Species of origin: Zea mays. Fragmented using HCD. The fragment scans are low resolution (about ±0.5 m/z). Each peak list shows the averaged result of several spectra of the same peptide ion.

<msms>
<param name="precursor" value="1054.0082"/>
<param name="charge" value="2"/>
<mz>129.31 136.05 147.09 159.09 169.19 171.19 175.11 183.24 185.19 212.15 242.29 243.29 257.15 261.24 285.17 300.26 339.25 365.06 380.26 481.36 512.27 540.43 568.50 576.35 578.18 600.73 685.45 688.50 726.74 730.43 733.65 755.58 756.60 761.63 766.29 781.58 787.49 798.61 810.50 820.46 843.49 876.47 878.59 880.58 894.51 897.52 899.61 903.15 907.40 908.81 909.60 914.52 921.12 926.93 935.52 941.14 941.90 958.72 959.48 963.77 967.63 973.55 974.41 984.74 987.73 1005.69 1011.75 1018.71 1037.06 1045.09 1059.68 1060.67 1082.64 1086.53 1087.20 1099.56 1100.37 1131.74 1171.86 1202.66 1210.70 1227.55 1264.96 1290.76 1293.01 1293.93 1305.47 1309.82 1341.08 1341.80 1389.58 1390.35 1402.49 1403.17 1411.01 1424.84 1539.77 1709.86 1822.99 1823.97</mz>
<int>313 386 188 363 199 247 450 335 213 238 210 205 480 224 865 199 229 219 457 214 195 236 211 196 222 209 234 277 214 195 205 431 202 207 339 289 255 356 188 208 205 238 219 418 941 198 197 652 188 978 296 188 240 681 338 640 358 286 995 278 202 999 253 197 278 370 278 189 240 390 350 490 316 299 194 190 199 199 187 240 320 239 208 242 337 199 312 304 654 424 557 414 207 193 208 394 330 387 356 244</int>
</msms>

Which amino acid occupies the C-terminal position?
Arginine, R.

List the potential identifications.
HFLGIDDVQSDFLETTGGR
Conf.: 0.99
Alternatives: none

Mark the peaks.
285.17 [b2], 257.15 [a2], 380.26 [b3-H2O], 175.11 [y1], 880.58 [y8], 1424.84 [y13], 1045.09 [p-H2O++], 1709.86 [y16], 798.61 [b7], 1822.99 [y17], 1539.77 [y14], 1210.70 [y11], 1082.64 [y10], 1309.82 [y12], 1823.97 [y17 isotope], 1227.55 [b11], 540.43 [a5], 568.50 [b5], 733.65 [y7], 897.52 [b8]

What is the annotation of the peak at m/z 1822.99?
Ion y17 is the peak at m/z 1822.99: the last 17 residues (LGIDDVQSDFLETTGGR), charge 1+.

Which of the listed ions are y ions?
y1, y7, y8, y10, y11, y12, y13, y14, y16 and y17.

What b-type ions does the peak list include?
b2, b5, b7, b8 and b11.